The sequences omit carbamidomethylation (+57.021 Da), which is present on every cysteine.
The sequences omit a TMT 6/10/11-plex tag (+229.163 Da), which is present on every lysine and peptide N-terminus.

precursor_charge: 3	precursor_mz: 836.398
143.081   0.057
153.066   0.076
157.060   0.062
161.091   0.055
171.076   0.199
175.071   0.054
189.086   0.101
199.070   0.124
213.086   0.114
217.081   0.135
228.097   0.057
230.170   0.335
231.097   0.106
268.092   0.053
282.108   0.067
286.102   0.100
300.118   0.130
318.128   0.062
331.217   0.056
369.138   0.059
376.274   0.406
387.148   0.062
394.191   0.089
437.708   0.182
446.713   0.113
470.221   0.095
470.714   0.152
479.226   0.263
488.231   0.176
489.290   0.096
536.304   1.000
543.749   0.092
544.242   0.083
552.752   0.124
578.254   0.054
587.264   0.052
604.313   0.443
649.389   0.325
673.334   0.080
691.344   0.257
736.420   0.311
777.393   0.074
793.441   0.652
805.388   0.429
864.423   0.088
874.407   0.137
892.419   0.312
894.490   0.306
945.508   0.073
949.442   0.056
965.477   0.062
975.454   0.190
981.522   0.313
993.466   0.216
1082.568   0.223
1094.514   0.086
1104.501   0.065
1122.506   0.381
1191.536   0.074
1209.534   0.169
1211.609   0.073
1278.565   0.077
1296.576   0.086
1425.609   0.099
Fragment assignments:
m/z 376.274: y1 +K
m/z 536.304: y2 +C
m/z 649.389: y3 +L
m/z 736.420: y4 +S
m/z 793.441: y5 +G
m/z 894.490: y6 +T
m/z 981.522: y7 +S
m/z 1082.568: y8 +T
m/z 1211.609: y9 +E
m/z 331.217: b1 +T
m/z 489.290: b3 +GT
m/z 604.313: b4 +D
m/z 691.344: b5 +S
m/z 805.388: b6 +N
m/z 892.419: b7 +S
m/z 993.466: b8 +T
m/z 1122.506: b9 +E
m/z 1209.534: b10 +S
m/z 1296.576: b11 +S
m/z 1425.609: b12 +E
m/z 673.334: b5-H2O
m/z 874.407: b7-H2O
m/z 975.454: b8-H2O
m/z 1104.501: b9-H2O
m/z 1191.536: b10-H2O
m/z 1278.565: b11-H2O
m/z 777.393: a6
m/z 864.423: a7
m/z 965.477: a8
m/z 1094.514: a9
m/z 157.060: int. SS-H2O
m/z 161.091: int. ST-CO
m/z 171.076: int. ST-H2O
m/z 175.071: int. SS
m/z 189.086: int. ST
m/z 199.070: int. TD-H2O
m/z 213.086: int. TE-H2O
m/z 217.081: int. TD
m/z 231.097: int. TE
m/z 300.118: int. STE-H2O
m/z 318.128: int. STE
m/z 230.170: cleaved tag
Sequence: TGTDSNSTESSETSTGSLCK
Estimated probability: 0.99
Modified residues: only the fixed ones
Molecular formula: C93[13C]8H169N25[15N]2O44S
Calculated monoisotopic mass: 2506.1747 Da
Intensity explained: 80%
Protein: Formin-binding protein 4 (FNBP4, Q8N3X1)
Protein positions: 655-674
Order taken from the database: G2-T3

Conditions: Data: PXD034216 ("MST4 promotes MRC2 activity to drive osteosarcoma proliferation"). The biological material was derived from Homo sapiens. Conditions of this sample: strain: SaOS-2; material: osteosarcoma cells; tmt mix: MST4 overexpression and empty vector control, three replicates each. Enzymatic digestion was performed using trypsin. Instrument: Orbitrap Fusion (fragmentation by HCD).